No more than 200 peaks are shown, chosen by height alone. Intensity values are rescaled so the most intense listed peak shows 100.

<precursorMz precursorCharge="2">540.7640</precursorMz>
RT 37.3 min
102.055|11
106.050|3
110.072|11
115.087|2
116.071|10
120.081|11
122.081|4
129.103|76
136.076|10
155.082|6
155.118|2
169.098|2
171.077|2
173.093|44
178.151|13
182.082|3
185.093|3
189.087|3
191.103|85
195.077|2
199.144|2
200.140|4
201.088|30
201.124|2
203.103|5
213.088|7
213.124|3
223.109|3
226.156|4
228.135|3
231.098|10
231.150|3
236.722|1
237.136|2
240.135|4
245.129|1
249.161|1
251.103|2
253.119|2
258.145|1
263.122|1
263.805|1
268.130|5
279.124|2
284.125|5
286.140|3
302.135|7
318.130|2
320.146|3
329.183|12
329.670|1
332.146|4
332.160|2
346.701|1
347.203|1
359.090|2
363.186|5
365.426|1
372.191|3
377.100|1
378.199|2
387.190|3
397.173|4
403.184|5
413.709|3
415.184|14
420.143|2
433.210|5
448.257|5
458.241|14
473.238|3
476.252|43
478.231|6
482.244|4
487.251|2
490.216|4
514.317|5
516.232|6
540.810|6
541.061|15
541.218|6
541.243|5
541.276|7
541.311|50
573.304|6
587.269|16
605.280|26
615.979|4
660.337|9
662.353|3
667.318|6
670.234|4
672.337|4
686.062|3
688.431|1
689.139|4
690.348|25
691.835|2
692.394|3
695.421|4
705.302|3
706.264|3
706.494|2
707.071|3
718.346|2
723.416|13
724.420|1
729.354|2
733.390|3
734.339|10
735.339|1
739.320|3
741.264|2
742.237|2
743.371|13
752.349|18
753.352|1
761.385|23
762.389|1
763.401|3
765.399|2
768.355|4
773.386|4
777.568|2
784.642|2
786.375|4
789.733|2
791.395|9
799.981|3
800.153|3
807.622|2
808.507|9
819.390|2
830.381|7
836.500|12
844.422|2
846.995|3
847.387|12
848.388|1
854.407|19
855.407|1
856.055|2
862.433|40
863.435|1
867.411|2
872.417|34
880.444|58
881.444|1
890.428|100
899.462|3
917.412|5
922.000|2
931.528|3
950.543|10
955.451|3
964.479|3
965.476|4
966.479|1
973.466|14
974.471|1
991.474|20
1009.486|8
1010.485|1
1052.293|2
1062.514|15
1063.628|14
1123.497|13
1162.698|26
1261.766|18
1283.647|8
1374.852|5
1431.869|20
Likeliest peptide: AEKFPSTETA
Probability correct: 0.99
Competing matches: none close
Mods: none
Molecular formula: C47H73N11O18
Theoretical neutral mass: 1079.5135 Da
Precursor mass error: -0.1 ppm
Intensity explained: 52%
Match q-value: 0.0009
Ions assigned: 102.055 (immonium E), 120.081 (immonium F), 171.077 (internal ST-H2O), 173.093 (a_2+), 185.093 (internal PS), 189.087 (internal ST), 191.103 (y_2+), 201.088 (b_2+), 203.103 (internal TE-CO), 213.088 (internal TE-H2O), 231.098 (internal TE), 240.135 (internal EK-H2O), 245.129 (internal FP), 258.145 (internal EK), 268.130 (internal PST-H2O), 286.140 (internal PST), 302.135 (y_3-H2O+), 318.130 (internal STE), 320.146 (y_3+), 329.183 (b_3+), 332.146 (internal TET), 332.160 (internal FPS), 372.191 (b_7-H2O++), 403.184 (y_4-H2O+), 415.184 (internal PSTE), 433.210 (internal FPST), 448.257 (a_4+), 458.241 (b_4-H2O+), 476.252 (b_4+), 490.216 (y_5-H2O+), 516.232 (internal PSTET), 573.304 (b_5+), 587.269 (y_6-H2O+), 605.280 (y_6+), 660.337 (b_6+), 733.390 (a_7+), 734.339 (y_7-H2O+), 735.339 (y_7-H2O+ isotope), 743.371 (b_7-H2O+), 752.349 (y_7+), 753.352 (y_7+ isotope), 761.385 (b_7+), 762.389 (b_7+ isotope), 862.433 (y_8-H2O+), 863.435 (y_8-H2O+ isotope), 872.417 (b_8-H2O+), 880.444 (y_8+), 881.444 (y_8+ isotope), 890.428 (b_8+), 973.466 (b_9-H2O+), 974.471 (b_9-H2O+ isotope), 991.474 (b_9+), 1009.486 (y_9+), 1010.485 (y_9+ isotope)

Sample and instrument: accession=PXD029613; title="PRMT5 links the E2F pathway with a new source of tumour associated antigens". The biological material was derived from Homo sapiens. Sample preparation did not include digestion with a protease. Instrument: Orbitrap Fusion Lumos.